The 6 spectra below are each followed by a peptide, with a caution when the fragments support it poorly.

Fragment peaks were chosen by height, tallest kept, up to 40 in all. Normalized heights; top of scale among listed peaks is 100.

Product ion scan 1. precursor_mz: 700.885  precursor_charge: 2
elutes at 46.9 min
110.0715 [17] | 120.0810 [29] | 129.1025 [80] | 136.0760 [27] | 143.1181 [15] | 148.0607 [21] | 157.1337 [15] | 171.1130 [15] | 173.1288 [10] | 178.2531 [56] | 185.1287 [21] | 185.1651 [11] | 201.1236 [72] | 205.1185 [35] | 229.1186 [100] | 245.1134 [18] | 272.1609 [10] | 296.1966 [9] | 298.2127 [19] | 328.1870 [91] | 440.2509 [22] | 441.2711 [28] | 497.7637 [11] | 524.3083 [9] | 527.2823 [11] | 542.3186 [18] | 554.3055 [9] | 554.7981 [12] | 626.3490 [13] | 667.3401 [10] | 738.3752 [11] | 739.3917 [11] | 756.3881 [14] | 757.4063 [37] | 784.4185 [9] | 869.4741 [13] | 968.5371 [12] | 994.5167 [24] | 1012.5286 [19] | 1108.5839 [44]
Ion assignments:
y2 +VS	205.1185
b2 +DI	229.1186
b3 +V	328.1870
b4 +L	441.2711
b5 +T	542.3186
b7 +QS	757.4063
b10 +PAS	1012.5286
y7-H2O	626.3490
b5-H2O	524.3083
b7-H2O	739.3917
b10-H2O	994.5167
b11-NH3	1108.5839
a2	201.1236
int AV-CO	143.1181
int LA-CO	157.1337
int AV	171.1130
int LA	185.1287
int ASL	272.1609
int PASLA	440.2509
Leading candidate: DIVLTQSPASLAVS (confidence 99%)
Bond coverage: 7 of 13 | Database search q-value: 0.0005 | Measured neutral mass: 1399.755 Da | Peptide ends: one end was not made by the enzyme | Order not fixed by the main ion series: D1-I2, Q6-S7, P8-S10, L11-A12, V13-S14

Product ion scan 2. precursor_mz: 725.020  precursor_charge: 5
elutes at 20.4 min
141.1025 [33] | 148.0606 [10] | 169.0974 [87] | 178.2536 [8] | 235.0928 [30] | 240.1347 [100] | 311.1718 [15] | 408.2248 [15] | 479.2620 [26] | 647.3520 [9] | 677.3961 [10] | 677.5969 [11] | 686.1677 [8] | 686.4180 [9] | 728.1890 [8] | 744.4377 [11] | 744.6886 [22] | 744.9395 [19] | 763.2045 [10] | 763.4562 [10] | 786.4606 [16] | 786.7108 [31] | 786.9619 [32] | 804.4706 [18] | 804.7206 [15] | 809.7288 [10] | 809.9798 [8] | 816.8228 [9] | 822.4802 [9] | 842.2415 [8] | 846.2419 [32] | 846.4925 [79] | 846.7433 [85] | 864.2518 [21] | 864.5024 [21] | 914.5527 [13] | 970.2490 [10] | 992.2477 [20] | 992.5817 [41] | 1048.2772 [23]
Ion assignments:
y1 +E	148.0606
y2 +S	235.0928
y24+++	816.8228
y29+++	992.2477
y31+++ +PA	1048.2772
b2 +PA	169.0974
b3 +A	240.1347
b5 +PA	408.2248
b6 +A	479.2620
b8 +PA	647.3520
b17-H2O++	804.4706
a2	141.1025
int AAPA	311.1718
y29+++ isotope	992.5817
Leading candidate: PAAPAAPAPAEKTPVKKKARKSAGAAKRKASGPPVSE (confidence 60%); alternatively anything else (confidence 40%)
Measured neutral mass: 3620.064 Da

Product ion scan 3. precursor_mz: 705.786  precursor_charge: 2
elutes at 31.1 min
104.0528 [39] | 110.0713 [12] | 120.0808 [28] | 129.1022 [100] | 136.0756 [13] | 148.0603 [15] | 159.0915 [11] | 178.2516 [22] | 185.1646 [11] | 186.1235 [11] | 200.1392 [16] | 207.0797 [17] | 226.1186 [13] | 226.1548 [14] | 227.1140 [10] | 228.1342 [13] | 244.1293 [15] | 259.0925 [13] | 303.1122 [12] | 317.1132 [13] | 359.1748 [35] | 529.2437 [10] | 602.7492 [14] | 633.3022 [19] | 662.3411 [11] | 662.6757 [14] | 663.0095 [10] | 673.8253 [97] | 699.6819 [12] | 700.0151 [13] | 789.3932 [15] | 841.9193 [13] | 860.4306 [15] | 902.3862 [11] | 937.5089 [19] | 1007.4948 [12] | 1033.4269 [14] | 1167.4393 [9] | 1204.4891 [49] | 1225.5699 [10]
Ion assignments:
y2 +MG	207.0797
y14	1167.4393
b2 +KD	244.1293
b5 +PGM	529.2437
b10	902.3862
b11 +M	1033.4269
b14 +GGG	1204.4891
b14++	602.7492
y4-H2O	303.1122
b2-H2O	226.1186
imm(M)	104.0528
Leading candidate: KDPGMGAMGGMGGGMG (confidence 90%)
Bond coverage: 5 of 15 | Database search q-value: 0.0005 | Organism: Homo sapiens | Measured neutral mass: 1409.557 Da | Peptide ends: one end was not made by the enzyme | Order not fixed by the main ion series: K1-D2, P3-M5, G6-G10, M15-G16

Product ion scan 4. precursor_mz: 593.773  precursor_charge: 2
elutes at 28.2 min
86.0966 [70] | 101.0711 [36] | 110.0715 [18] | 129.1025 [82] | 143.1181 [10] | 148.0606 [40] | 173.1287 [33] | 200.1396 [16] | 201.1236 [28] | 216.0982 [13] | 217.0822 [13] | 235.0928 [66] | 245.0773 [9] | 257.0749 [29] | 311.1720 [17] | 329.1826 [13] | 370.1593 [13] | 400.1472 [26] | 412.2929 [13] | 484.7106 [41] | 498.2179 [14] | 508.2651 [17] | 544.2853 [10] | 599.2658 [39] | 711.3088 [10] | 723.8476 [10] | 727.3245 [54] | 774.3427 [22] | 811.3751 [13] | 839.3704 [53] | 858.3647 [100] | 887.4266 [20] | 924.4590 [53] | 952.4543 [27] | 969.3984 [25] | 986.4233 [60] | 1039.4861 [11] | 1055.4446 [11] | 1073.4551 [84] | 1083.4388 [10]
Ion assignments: nothing assigned
Leading candidate: none found
Measured neutral mass: 1185.531 Da

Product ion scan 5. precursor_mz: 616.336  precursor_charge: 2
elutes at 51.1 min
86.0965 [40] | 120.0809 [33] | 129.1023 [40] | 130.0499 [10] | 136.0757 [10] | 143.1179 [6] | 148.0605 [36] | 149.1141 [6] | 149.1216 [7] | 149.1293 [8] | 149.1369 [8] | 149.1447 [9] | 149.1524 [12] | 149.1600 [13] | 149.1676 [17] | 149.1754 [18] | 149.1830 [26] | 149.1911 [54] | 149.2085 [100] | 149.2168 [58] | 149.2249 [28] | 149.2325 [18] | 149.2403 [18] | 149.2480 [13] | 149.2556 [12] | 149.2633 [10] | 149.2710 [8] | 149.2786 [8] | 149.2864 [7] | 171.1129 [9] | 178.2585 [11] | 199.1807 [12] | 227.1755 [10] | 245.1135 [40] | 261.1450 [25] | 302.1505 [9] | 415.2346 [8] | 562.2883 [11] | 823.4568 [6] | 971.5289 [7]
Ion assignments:
y1 +E	148.0605
y2 +L	261.1450
y5 +PGF	562.2883
b2 +LL	227.1755
b8	823.4568
y1-H2O	130.0499
a2	199.1807
int PGF	302.1505
int PGFL	415.2346
imm(L/I)	86.0965
imm(F)	120.0809
Leading candidate: LLLAEEPGFLE via the M+1 peak (confidence 99%)
Bond coverage: 5 of 10 | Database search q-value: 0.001 | Organism: Homo sapiens | Measured neutral mass: 1230.657 Da (M+1 peak) | Order not fixed by the main ion series: L3-E6, P7-G8

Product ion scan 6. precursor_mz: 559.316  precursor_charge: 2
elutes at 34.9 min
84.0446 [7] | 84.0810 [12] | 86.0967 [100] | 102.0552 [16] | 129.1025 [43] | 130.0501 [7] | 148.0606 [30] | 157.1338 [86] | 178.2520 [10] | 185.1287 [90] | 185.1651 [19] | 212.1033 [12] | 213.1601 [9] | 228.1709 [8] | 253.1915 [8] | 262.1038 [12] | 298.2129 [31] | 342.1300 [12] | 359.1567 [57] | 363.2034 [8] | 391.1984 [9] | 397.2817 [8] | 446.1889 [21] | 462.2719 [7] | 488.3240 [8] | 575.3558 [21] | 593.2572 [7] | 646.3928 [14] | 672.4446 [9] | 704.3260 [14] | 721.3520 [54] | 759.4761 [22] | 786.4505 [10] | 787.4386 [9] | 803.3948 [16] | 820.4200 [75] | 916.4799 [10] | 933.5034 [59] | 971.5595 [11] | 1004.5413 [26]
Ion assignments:
y1 +E	148.0606
y2 +N	262.1038
y3 +P	359.1567
y4 +S	446.1889
y5 +F	593.2572
y6 +K	721.3520
y7 +V	820.4200
y8 +I	933.5034
y9 +A	1004.5413
b2 +LA	185.1287
b3 +I	298.2129
b4 +V	397.2817
b6 +KF	672.4446
b7 +S	759.4761
y1-H2O	130.0501
y3-NH3	342.1300
y6-NH3	704.3260
y7-NH3	803.3948
y8-NH3	916.4799
a2	157.1338
int IV-CO	185.1651
int PN	212.1033
int IV	213.1601
int VK	228.1709
int KFS	363.2034
int VKFS	462.2719
int IVKF	488.3240
imm(E-H2O)	84.0446
imm(K-NH3)	84.0810
imm(L/I)	86.0967
imm(E)	102.0552
Leading candidate: LAIVKFSPNE (confidence 99%)
Bond coverage: 9 of 9 | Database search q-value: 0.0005 | Organism: Staphylococcus aureus | Measured neutral mass: 1116.617 Da | Peptide ends: one end was not made by the enzyme | Order not fixed by the main ion series: none

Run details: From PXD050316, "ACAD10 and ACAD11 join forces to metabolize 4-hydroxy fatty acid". Sample: Homo sapiens. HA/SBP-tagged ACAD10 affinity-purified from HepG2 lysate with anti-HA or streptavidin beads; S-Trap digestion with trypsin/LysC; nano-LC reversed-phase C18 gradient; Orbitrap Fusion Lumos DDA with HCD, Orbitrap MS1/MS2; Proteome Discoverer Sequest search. Recorded for this sample: material: cell lysate affinity pull-down; extract: anti-HA pull-down. Spectra were recorded on Orbitrap Fusion Lumos using HCD fragmentation.